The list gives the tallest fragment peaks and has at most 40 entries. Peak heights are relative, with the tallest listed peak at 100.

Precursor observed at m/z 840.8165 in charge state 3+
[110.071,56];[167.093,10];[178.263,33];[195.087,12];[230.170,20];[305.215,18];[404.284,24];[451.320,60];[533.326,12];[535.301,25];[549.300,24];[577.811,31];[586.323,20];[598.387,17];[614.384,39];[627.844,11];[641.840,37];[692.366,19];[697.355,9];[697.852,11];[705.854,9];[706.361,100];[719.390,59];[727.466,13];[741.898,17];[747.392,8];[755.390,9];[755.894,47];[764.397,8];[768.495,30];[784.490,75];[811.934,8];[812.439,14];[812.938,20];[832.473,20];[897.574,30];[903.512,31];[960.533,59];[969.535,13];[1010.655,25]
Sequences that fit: none found
Measured neutral mass: 2519.428 Da

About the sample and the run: The analysed material came from Mus musculus. Recorded for this sample: material: heart. The proteins were cleaved with trypsin. Peptides were fragmented with HCD and the spectra were recorded on Orbitrap Fusion Lumos.